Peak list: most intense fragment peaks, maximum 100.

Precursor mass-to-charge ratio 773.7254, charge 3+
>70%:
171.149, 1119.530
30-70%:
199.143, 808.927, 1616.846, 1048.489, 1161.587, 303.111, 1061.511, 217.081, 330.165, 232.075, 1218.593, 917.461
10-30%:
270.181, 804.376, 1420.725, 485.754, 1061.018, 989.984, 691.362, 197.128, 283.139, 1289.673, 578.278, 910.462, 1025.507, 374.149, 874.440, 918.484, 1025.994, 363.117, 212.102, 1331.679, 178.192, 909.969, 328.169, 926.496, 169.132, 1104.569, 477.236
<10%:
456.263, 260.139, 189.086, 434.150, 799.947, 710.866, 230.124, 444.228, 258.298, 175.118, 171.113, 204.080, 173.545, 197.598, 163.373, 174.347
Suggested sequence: VVAAC(cam)AMPVMKGWNILTNSEK [99%]
Modifications: carbamidomethylation on C5 | Monoisotopic mass: 2318.1585 Da | Error: -1.8 ppm | Explained intensity: 66% | Bond coverage: 14 of 20 | Protein: NADH-ubiquinone oxidoreductase 75 kDa subunit, mitochondrial (NDUFS1, P28331) | Protein positions: 88-108 | Organism: Homo sapiens | Observed mass: 2318.154 Da
Fragment annotation: a2 at 171.149, b2 at 199.143, y14 2+ at 808.927, y14 at 1616.846, y10 at 1161.587, internal AAC(cam) at 303.111, y19 2+ M+1 at 1061.511, internal SE at 217.081, internal AC(cam) at 232.075, b3 at 270.181, y12 at 1420.725, y19 2+ at 1061.018, y17 2+ at 989.984, y6 at 691.362, internal PV at 197.128, y11 at 1289.673, y5 at 578.278, y16 2+ M+1 at 910.462, y18 2+ at 1025.507, internal AAC(cam)A at 374.149, y15 2+ at 874.440, y8 at 918.484, internal C(cam)AM at 363.117, y16 2+ at 909.969, internal MPV at 328.169, internal PV-CO at 169.132, y9 at 1104.569, y4 at 477.236, internal PVMK at 456.263, internal SE-CO at 189.086, internal AC(cam)AM at 434.150, y12 2+ at 710.866, internal VA at 171.113, internal AC(cam)-CO at 204.080

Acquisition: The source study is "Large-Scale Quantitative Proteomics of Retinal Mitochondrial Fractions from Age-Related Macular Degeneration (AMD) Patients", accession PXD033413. Taxonomy: Homo sapiens. Conditions of this sample: material: retinal pigment epithelium, organelle-enriched fraction; clinical group: no AMD (Minnesota Grading System stage 1). Digestion protease: trypsin. Analysis was carried out on Orbitrap Fusion Lumos.